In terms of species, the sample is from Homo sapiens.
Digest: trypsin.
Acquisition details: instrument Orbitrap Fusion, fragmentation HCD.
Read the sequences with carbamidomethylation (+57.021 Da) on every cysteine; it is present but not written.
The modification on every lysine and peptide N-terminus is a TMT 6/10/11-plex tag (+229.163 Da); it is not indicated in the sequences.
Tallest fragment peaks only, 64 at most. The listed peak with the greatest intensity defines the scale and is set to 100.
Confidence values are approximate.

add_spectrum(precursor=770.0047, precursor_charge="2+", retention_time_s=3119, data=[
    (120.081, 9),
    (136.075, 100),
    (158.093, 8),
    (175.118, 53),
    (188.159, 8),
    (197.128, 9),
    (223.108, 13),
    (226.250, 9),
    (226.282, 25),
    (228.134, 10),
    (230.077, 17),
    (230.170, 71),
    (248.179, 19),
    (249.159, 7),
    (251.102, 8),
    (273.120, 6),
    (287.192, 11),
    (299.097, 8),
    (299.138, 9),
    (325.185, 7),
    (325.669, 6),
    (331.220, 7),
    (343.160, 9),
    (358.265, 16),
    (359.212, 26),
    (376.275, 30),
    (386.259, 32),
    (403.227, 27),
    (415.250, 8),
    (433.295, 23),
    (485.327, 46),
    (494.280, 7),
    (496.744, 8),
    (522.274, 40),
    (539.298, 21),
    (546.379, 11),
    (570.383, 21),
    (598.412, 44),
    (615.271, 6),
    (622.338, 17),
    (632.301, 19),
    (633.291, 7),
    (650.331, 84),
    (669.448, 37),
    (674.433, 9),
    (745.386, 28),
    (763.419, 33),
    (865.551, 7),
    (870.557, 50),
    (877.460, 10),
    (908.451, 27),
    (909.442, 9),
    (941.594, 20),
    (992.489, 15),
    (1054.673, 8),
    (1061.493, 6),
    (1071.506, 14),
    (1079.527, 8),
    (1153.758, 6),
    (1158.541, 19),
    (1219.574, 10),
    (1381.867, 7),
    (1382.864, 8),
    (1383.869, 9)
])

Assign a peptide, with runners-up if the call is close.
GVVLAPVQLGK
Posterior probability: 0.99

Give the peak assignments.
376.275 -> y_1, 433.295 -> y_2, 546.379 -> y_3, 674.433 -> y_4, 870.557 -> y_6, 941.594 -> y_7, 1054.673 -> y_8, 1153.758 -> y_9, 287.192 -> b_1, 386.259 -> b_2, 485.327 -> b_3, 598.412 -> b_4, 669.448 -> b_5, 358.265 -> a_2, 325.185 -> int. PVQ, 230.170 -> whole tag

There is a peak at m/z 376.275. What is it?
Ion: y_1. m/z: 376.275. Corresponds to the last residue (K), charge 1+.

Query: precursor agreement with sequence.
With a calculated m/z of 770.0053, the error comes to -0.8 ppm.